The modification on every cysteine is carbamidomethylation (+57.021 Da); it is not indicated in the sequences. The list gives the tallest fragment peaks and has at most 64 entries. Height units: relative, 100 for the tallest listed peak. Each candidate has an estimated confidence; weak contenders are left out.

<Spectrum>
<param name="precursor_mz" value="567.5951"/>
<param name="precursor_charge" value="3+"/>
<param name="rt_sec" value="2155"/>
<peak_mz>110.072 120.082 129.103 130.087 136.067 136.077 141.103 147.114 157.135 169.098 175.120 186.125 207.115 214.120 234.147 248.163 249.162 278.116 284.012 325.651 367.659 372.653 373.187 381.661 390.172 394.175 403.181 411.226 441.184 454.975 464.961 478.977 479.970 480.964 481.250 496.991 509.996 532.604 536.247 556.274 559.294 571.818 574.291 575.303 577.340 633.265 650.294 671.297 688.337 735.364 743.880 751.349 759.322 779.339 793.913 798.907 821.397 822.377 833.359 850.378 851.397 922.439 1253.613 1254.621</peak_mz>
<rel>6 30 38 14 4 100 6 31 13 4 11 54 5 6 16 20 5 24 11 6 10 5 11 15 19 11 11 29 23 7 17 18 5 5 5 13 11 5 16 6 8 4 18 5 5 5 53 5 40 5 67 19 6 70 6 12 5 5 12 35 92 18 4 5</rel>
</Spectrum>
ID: KKDYN[Deamidated]EAYNYYTK
Reliability: 0.70
Also possible: KKDYNEAYNYYTK selected as M+1 (confidence 0.20)
Source protein: DnaJ homolog subfamily C member 7 (DNAJC7, Q99615)
Protein positions: 41-53
Protein's organism: Homo sapiens
Observed mass: 1699.763 Da
Identified fragments, taking the likeliest candidate: 147.114 (y1) | 248.163 (y2) | 411.226 (y3) | 574.291 (y4) | 688.337 (y5) | 851.397 (y6) | 922.439 (y7) | 129.103 (b2^2) | 130.087 (y1-17) | 441.184 (int YNY) | 136.077 (imm(Y))

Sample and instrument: Taxonomy: Homo sapiens. Fragmentation was carried out by HCD.